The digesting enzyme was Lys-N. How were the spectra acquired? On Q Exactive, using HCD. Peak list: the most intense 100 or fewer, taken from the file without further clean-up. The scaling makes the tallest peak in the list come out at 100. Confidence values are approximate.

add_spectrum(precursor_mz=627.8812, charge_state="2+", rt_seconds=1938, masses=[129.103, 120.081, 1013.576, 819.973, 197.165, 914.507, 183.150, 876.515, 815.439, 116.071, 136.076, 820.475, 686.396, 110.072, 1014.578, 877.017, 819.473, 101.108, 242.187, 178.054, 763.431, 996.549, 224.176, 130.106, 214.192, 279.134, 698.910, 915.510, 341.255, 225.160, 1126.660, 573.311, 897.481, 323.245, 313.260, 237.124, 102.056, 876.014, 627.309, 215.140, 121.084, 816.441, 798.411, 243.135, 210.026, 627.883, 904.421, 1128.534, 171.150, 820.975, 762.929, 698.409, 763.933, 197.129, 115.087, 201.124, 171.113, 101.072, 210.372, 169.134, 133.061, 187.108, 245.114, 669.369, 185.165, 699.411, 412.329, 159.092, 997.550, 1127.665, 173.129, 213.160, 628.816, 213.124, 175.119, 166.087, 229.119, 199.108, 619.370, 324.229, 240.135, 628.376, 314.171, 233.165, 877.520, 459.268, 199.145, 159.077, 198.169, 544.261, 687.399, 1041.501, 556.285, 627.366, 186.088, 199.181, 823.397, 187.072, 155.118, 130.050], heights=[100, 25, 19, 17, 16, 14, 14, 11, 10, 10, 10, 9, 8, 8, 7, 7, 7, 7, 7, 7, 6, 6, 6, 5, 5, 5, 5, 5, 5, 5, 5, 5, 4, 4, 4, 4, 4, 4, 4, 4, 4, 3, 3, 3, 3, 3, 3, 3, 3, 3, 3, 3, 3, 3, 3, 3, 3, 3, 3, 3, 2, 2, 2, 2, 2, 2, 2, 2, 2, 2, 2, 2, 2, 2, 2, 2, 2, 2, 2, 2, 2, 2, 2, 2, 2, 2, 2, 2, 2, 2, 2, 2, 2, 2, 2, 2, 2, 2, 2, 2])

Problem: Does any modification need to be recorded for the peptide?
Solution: No, none to report.

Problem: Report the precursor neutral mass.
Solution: The neutral mass is 1253.748 Da, from (m/z − 1.00728) × 2.

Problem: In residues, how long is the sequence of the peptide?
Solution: 11 residues.

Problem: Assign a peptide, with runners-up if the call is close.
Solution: KIVVELNGRLN (very strong)

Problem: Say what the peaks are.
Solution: 1013.576 = y9+, 914.507 = y8+, 815.439 = y7+, 686.396 = y6+, 1014.578 = y9+ 13C, 101.108 = a1+, 242.187 = b2+, 996.549 = y9-NH3+, 224.176 = b2-H2O+, 214.192 = a2+, 915.510 = y8+ 13C, 341.255 = b3+, 225.160 = b2-NH3+, 1126.660 = y10+, 573.311 = y5+, 897.481 = y8-NH3+, 323.245 = b3-H2O+, 313.260 = a3+, 102.056 = E immonium, 816.441 = y7+ 13C, 798.411 = y7-NH3+, 627.883 = precursor++, 133.061 = y1+, 669.369 = y6-NH3+, 997.550 = y9-NH3+ 13C, 1127.665 = y10+ 13C, 229.119 = y2-NH3+, 619.370 = precursor-NH3++, 324.229 = b3-NH3+, 459.268 = y4+, 687.399 = y6+ 13C, 556.285 = y5-NH3+

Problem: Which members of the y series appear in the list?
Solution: y1, y4, y5, y6, y7, y8, y9 and y10.

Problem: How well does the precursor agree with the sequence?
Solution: Calc. m/z 627.8801, error +1.8 ppm.

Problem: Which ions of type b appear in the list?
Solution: b2 and b3.